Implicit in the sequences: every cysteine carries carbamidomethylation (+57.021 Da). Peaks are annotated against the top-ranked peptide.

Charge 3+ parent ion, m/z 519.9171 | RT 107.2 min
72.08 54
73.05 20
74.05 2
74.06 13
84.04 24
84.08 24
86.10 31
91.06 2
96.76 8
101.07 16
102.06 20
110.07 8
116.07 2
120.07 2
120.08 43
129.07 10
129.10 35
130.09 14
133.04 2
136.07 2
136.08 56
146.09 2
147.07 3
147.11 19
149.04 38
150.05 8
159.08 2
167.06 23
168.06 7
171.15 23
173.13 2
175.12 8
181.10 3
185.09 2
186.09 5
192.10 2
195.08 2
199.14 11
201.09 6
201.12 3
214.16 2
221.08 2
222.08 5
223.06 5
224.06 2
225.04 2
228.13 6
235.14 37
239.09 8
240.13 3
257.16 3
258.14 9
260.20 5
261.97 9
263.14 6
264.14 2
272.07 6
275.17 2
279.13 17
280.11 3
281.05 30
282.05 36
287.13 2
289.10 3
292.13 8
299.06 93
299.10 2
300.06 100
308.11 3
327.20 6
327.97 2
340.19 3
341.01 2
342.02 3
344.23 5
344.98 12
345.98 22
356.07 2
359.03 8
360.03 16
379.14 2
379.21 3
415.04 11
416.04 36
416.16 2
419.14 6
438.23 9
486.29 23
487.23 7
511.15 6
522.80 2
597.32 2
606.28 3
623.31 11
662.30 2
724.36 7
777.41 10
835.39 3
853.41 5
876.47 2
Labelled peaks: 72.08 imm(V), 74.06 y1++, 84.04 imm(E-H2O), 84.08 imm(K-NH3), 101.07 imm(Q), 102.06 imm(E), 120.08 imm(F), 129.10 y1-H2O, 130.09 y1-NH3, 133.04 imm(C(cam)), 136.08 imm(Y), 147.11 y1, 171.15 a2, 199.14 b2, 257.16 y2-H2O, 258.14 y2-NH3, 275.17 y2, 287.13 TGQ internal, 327.20 b3, 379.14 CFA internal, 438.23 y3, 487.23 b4, 606.28 y5-NH3, 623.31 y5, 724.36 y6, 835.39 y7-H2O, 853.41 y7
ID: VVQCFAETGQYQK (0.99)
Molecular formula: C68H104N18O22S | Share of listed intensity explained: 35% | Backbone bonds with an ion: 9 of 12 | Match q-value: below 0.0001 | Protein match: Clathrin heavy chain (TRIADDRAFT_51044, B3SAN9) | Protein positions: 490-502 | Observed mass: 1556.729 Da

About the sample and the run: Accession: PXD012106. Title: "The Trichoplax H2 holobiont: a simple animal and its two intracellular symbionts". The sample was prepared from Trichoplax sp. H2. Sample details: material: whole animals. The digestion used trypsin. Instrument: Q Exactive, HCD.